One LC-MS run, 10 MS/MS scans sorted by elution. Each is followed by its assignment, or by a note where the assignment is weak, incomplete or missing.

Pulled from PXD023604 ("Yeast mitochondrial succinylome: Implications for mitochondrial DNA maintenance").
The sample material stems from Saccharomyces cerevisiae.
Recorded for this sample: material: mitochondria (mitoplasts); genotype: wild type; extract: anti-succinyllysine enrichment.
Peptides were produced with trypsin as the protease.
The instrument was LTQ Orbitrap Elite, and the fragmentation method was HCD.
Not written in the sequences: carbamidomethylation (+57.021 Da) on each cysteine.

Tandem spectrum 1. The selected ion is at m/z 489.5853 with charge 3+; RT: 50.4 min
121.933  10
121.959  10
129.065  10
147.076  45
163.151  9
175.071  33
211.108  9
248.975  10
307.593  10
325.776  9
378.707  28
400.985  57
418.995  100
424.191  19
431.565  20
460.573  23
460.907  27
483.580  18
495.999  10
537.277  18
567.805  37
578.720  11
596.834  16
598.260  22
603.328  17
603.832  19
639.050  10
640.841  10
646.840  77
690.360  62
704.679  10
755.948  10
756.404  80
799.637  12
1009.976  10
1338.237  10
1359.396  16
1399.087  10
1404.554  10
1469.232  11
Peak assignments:
756.404,y5
646.840,y10++
690.360,y11++
147.076,a2
567.805,y8++
175.071,b2
378.707,y5++
460.907,y11+++ isotope
460.573,y11+++
598.260,b6
431.565,y10+++
603.832,y9++ isotope
424.191,int. SAHQ
537.277,b10++
483.580,prec-H2O+++
603.328,y9++
Best hit: SSSAHQIPKHFK[Succinyl]
Match probability: 90%
Precursor mass error: +1.8 ppm
Order not fixed by the main ion series: H5-Q6, P8-H10, F11-K12

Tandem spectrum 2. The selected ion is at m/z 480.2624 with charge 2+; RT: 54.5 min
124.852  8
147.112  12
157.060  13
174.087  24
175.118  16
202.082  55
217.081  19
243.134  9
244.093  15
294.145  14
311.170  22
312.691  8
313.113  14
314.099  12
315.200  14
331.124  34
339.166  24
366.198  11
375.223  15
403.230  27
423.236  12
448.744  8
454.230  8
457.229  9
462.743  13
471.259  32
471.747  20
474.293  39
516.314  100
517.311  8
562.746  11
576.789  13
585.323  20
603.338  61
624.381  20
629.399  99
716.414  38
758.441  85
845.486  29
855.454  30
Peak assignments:
516.314,y3
629.399,y4
758.441,y5
202.082,b2
331.124,b3
471.259,prec-H2O++
403.230,y2
174.087,a2
471.747,prec-NH3++
217.081,int. SE
175.118,y1
315.200,y4++
313.113,b3-H2O
314.099,b3-NH3
423.236,y6++
243.134,int. EI
Best hit: NSEIIK[Succinyl]R
Match probability: 90%
Precursor mass error: +2.0 ppm
Order not fixed by the main ion series: none

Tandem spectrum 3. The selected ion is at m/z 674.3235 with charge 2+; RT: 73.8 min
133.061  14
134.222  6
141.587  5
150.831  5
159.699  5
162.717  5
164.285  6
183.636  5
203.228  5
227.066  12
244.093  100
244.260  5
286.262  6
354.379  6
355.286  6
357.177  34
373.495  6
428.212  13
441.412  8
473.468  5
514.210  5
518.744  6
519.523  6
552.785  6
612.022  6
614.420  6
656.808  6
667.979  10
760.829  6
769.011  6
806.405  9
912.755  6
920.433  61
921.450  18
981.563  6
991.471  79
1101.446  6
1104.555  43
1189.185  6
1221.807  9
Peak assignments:
244.093,b2
991.471,y9
920.433,y8
1104.555,y10
357.177,b3
428.212,b4
227.066,b2-NH3
552.785,y10++
Best hit: DQLANDTENSIK
Match probability: 35%
Also possible: DQLANDTENSLK (35%); something else (30%)
Leucine and isoleucine cannot be told apart here.

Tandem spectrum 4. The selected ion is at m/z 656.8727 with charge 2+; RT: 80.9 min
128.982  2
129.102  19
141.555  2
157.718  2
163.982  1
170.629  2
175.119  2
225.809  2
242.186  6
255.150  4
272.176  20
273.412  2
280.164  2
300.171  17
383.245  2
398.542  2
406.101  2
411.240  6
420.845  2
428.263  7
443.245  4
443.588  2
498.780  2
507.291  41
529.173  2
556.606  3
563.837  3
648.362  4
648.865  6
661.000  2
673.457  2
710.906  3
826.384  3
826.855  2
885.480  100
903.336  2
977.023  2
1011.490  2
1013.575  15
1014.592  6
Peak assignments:
885.480,y8
507.291,y9++
272.176,a2
300.171,b2
1013.575,y9
428.263,b3
648.865,prec-NH3++ isotope
411.240,b3-NH3
242.186,int. LK
443.245,y8++
648.362,prec-NH3++
563.837,y10++
175.119,y1
498.780,y9-NH3++
Best hit: WLKPTVNEVAR
Match probability: 75%
Also possible: something else (25%)

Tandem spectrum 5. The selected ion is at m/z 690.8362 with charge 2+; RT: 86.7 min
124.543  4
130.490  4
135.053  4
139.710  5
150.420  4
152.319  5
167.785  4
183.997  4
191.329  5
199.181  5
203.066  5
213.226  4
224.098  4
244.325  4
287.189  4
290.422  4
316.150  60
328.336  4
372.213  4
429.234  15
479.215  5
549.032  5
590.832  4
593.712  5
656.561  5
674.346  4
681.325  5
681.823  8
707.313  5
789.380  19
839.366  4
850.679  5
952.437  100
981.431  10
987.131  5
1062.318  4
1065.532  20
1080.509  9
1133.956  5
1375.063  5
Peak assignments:
952.437,y8
316.150,b3
789.380,y7
429.234,b4
203.066,b2
674.346,y6
Best hit: SDLIYDENNAVK
Match probability: 90%
Precursor mass error: +0.7 ppm
Order not fixed by the main ion series: S1-D2, E7-K12

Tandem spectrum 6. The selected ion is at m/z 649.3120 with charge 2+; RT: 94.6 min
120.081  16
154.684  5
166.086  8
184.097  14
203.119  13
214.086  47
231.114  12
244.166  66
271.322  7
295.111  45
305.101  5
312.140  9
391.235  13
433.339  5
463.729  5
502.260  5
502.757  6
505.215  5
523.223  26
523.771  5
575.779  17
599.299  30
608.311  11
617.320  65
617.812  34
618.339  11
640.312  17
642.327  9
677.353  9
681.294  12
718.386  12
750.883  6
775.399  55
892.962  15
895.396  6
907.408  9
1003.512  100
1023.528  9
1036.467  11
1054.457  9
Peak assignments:
1003.512,y8
244.166,y2
775.399,y7
295.111,b2
523.223,b3
640.312,prec-H2O++
575.779,y9++
120.081,immonium F
391.235,y3
681.294,b5
718.386,y6
231.114,b2-CH4SO
1054.457,b8
502.260,y8++
505.215,b3-H2O
Best hit: FM[Oxidation]K[Succinyl]GTPEFPK
Match probability: 90%
Precursor mass error: +2.6 ppm
Order not fixed by the main ion series: P6-E7, P9-K10

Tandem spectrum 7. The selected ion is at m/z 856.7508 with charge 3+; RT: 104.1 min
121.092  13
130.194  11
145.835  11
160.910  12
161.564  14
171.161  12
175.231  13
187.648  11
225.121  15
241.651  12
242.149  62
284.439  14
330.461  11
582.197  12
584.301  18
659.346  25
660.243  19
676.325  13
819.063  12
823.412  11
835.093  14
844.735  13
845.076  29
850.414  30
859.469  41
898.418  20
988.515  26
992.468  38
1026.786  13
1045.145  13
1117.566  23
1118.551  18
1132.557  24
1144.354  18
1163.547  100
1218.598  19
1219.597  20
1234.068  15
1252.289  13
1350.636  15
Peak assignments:
1163.547,y18++
242.149,b2
859.469,y7
992.468,y16++
850.414,prec-H2O+++
988.515,y8
659.346,y5
1117.566,y9
898.418,b14++
1219.597,y10 isotope
1218.598,y10
584.301,b4
225.121,b2-NH3
Best hit: IQNK[Succinyl]M[Oxidation]VDEKFTEESINEQIR isolated at M+1
Match probability: 40%
Also possible: something else (60%)

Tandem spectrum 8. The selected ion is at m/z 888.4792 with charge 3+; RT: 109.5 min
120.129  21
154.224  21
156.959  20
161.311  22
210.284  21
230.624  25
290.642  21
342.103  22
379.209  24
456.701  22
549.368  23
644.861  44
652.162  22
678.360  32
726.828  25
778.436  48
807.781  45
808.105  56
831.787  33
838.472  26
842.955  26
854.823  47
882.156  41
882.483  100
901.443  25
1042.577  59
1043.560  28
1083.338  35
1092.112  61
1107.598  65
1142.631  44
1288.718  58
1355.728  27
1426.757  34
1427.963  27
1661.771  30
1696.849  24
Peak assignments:
882.483,prec-NH3+++
1107.598,b11
1092.112,y20++
1042.577,y19++
1288.718,y11
778.436,y14++
807.781,y22+++
1142.631,y21++
644.861,y11++
882.156,prec-H2O+++
379.209,b4
Best hit: AVAHTVADTLQPGLPHKPLPSDLGK[Succinyl] isolated at M+1
Match probability: 40%
Also possible: something else (60%)

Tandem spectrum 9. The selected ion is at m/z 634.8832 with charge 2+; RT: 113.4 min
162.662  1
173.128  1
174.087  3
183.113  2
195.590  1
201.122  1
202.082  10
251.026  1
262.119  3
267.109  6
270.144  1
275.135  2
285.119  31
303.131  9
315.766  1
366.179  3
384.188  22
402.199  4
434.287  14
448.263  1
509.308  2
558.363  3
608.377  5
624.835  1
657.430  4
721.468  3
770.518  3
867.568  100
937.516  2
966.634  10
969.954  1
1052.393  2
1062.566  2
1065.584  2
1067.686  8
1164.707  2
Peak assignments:
867.568,y8
285.119,b3-H2O
384.188,b4-H2O
434.287,y8++
966.634,y9
202.082,b2
303.131,b3
1067.686,y10
608.377,int. PIVAQV
402.199,b4
657.430,y6
174.087,a2
558.363,y5
770.518,y7
183.113,int. TV-H2O
275.135,a3
509.308,int. PIVAQ
201.122,int. TV
173.128,int. TV-CO
Best hit: NSTVPIVAQVLK
Match probability: 99%
Precursor mass error: +1.5 ppm
Order not fixed by the main ion series: N1-S2, A8-K12

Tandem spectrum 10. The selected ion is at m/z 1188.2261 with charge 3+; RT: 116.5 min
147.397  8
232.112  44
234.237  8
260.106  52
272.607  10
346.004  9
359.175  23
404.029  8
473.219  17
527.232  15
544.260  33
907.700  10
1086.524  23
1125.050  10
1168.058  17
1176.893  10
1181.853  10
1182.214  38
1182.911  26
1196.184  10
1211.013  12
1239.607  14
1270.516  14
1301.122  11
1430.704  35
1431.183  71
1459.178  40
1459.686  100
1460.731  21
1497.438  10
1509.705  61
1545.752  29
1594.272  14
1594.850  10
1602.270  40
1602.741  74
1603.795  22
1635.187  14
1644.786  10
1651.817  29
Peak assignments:
1459.686,y27++ isotope
1509.705,y28++
260.106,b2
232.112,y4++
1602.270,y30++
1459.178,y27++
1182.214,prec-NH3+++
544.260,b5
1086.524,y10
359.175,b3
473.219,b4
527.232,b5-NH3
1239.607,y12-NH3
Best hit: CVVNATGPYSDAILQM[Oxidation]DRNPSGLPDSPLNDNSK isolated at M+1
Match probability: 60%
Also possible: something else (40%)